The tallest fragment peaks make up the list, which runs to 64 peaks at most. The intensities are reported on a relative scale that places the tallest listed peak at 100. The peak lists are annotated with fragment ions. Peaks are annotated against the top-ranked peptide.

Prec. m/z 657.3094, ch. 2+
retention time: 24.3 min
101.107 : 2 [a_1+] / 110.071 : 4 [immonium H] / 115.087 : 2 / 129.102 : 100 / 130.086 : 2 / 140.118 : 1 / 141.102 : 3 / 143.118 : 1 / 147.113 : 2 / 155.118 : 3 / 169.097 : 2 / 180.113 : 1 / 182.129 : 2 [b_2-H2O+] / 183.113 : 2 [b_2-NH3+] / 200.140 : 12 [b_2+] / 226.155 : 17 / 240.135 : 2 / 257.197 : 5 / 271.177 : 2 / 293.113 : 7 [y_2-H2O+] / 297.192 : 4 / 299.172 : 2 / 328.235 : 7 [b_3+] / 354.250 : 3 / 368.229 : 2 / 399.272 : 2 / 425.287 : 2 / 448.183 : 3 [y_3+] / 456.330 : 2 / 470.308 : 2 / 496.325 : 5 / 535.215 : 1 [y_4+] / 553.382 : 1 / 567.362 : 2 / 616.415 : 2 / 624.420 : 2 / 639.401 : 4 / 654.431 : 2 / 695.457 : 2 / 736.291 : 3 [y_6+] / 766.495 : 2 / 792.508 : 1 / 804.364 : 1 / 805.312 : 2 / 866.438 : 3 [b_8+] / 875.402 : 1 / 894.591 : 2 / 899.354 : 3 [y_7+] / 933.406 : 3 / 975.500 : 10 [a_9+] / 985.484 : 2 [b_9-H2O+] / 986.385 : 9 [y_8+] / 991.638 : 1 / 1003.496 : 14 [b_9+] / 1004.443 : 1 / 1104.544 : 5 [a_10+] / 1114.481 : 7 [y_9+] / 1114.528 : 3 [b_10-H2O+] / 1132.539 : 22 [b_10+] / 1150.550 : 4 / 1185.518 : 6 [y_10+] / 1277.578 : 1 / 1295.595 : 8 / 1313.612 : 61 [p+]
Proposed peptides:
* KAKSYSNSHEY | secure, 99%
PTMs: none | Formula: C57H84N16O20 | Calculated monoisotopic mass: 1312.6048 Da | Precursor mass error: -0.4 ppm | Share of listed intensity explained: 48% | Backbone bonds with an ion: 9 of 10 | From protein: Tetratricopeptide repeat protein 23 (TTC23, Q5W5X9) | Taxon: Homo sapiens | Measured neutral mass: 1312.604 Da

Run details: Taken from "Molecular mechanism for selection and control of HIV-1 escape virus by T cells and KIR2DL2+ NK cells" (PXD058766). Species listed for the study: Homo sapiens and Human immunodeficiency virus 1. Sample details: strain: CD4.221-C*12:02; material: B lymphoblastoid cells; treatment: HIV-1 NL4-3 PolV472A infection; genotype: virus Pol V472A mutant; time: 3 days post infection; extract: HLA class I peptides (W6/32 immunoprecipitation); fraction: even fraction pool. Digestion enzyme: none used. The peptides were measured on Q Exactive HF.